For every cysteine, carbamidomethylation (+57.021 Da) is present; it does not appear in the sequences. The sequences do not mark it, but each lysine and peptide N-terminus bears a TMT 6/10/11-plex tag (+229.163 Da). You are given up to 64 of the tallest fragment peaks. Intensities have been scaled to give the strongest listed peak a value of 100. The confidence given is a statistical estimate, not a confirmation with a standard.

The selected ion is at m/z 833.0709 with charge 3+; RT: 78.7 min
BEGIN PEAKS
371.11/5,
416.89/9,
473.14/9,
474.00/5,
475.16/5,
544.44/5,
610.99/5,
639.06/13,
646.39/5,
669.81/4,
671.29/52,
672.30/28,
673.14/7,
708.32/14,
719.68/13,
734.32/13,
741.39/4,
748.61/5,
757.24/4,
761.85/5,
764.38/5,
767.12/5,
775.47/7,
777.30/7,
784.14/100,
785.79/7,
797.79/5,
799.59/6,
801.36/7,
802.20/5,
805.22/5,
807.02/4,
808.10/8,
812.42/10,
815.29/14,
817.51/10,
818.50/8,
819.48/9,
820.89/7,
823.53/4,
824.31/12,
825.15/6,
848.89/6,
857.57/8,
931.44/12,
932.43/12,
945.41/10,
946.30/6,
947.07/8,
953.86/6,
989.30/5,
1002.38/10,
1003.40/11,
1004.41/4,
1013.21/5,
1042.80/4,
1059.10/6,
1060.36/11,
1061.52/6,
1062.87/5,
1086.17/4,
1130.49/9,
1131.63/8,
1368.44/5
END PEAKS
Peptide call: QDAQCIDCFQAFLPVHYR
Assignment confidence: high, 99%
Chemical formula: C108[13C]4H166N29[15N]O31S2
Monoisotopic mass: 2496.1881 Da
Precursor mass error: +1.1 ppm
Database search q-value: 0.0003
Protein: GPI alpha-1,4-mannosyltransferase I, stabilizing subunit (Pigx, Q99LV7)
Residues: 130-147
Measured neutral mass: 2496.191 Da
Fragment assignments:
- b11^2+ or y6, 784.14
- y5, 671.29
- b5-NH3, 815.29
- y10^2+, 639.06
- y11^2+, 719.68
- y13-H2O^2+, 824.31
- y7, 931.44
- b7, 1060.36
- b15-H2O^2+ or b15-NH3^2+, 1003.40
- y8, 1002.38
- b6, 945.41
- y9, 1130.49
- b2, 473.14
- b5^2+, 416.89
- y9 iso1, 1131.63
- b6 iso1, 946.30
- b7 iso1, 1061.52
- y3, 475.16

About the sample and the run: Sample species: Mus musculus. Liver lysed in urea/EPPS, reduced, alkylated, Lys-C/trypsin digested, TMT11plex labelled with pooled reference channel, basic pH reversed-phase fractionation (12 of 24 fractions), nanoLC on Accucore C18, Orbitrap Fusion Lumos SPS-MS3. Sample details: material: liver; strain: Collaborative Cross inbred strains (mixed); mixed: 10 Collaborative Cross mice of both sexes plus pooled reference channel. Protein cleavage by trypsin. The peptide ions were fragmented by CID; the mass spectrometer was Orbitrap Fusion Lumos. Low-resolution MS/MS; allow 0.5 m/z on fragment masses.